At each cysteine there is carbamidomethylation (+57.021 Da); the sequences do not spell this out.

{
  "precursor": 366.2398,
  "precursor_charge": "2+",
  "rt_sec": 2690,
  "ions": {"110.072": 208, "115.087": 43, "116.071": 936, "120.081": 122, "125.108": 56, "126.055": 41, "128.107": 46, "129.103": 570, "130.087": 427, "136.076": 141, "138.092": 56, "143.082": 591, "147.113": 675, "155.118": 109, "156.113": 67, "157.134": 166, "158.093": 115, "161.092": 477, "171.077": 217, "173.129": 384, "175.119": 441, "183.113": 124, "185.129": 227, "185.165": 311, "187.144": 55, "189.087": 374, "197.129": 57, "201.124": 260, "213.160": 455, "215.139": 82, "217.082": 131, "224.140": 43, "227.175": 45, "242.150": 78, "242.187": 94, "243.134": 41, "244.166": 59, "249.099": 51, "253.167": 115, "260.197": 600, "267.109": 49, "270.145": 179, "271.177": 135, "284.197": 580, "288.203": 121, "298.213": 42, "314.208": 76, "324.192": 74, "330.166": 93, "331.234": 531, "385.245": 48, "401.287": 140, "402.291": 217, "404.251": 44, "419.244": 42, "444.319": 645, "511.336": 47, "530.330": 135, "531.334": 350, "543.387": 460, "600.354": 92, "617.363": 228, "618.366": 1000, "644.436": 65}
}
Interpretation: STVLALK [high]
Modified residues: none
Monoisotopic mass: 730.4589 Da
Precursor mass error: +8.4 ppm
Intensity explained: 42%
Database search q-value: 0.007
Annotation: 147.113: y1, 444.319: y4, 260.197: y2, 284.197: internal VLA, 129.103: y1-H2O, 331.234: y3, 161.092: a2, 543.387: y5, 130.087: y1-NH3, 189.087: b2, 171.077: b2-H2O, 270.145: b3-H2O, 242.187: y2-H2O, 314.208: y3-NH3, 644.436: y6, 385.245: internal TVLA, 298.213: internal LAL

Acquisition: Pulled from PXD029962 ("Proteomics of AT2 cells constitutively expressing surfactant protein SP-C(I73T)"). organism=Mus musculus. The sample: strain: C57BL/6J; material: isolated lung alveolar type 2 cells; genotype: Sftpc I73T knock-in (I73T/CreERT). Proteins were digested with trypsin. Instrument: Q Exactive HF (fragmentation by HCD).